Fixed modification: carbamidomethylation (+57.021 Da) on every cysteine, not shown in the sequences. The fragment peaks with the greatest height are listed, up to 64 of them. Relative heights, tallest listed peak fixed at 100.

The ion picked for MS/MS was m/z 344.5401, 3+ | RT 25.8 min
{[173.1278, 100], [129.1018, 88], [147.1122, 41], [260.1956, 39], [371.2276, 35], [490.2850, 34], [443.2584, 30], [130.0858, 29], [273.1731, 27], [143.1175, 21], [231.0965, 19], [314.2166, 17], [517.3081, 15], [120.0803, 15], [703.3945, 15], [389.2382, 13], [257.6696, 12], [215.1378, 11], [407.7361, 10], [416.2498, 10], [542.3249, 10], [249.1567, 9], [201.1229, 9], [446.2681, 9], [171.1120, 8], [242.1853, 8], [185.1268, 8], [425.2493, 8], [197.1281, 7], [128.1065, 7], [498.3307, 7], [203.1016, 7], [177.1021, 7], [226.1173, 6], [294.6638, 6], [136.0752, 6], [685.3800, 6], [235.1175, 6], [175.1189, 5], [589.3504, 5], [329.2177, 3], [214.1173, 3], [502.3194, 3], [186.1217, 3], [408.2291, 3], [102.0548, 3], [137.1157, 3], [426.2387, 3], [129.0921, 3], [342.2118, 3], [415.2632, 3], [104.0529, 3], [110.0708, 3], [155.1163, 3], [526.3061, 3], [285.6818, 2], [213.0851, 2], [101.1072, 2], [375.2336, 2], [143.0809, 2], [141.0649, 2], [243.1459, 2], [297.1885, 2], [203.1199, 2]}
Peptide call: SIKNVTELK (prob. 99%)
Calculated mass: 1030.6023 Da
Error: -3.7 ppm
Explained intensity: 69%
Backbone bonds with an ion: 7 of 8
Matched peaks:
173.1278: a2+
129.1018: y1-H2O+
147.1122: y1+
260.1956: y2+
371.2276: y3-H2O+
490.2850: y4+
443.2584: b4+
130.0858: y1-NH3+
231.0965: TE internal
703.3945: y6+
389.2382: y3+
407.7361: y7-NH3++
416.2498: y7++
542.3249: b5+
201.1229: b2+
242.1853: y2-H2O+
425.2493: b4-H2O+
203.1016: TE-CO internal
685.3800: y6-H2O+
589.3504: y5+
329.2177: b3+
214.1173: NV internal
186.1217: NV-CO internal
102.0548: immonium E
426.2387: b4-NH3+
342.2118: KNV internal
415.2632: a4+
213.0851: TE-H2O internal
101.1072: immonium K
243.1459: KN internal

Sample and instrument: The sample originates from Homo sapiens. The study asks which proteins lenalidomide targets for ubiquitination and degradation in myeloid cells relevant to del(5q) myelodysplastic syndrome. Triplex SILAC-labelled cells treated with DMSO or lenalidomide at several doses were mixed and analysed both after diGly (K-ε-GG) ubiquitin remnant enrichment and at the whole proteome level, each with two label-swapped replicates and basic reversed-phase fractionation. Conditions of this sample: extract: whole proteome; method: triplex SILAC (light/medium/heavy), basic reversed-phase fractionation, Q Exactive; silac mix: light lenalidomide 1 uM, medium lenalidomide 10 uM, heavy DMSO; fraction: 20. Protein digestion was performed with trypsin. Fragmentation was done with HCD.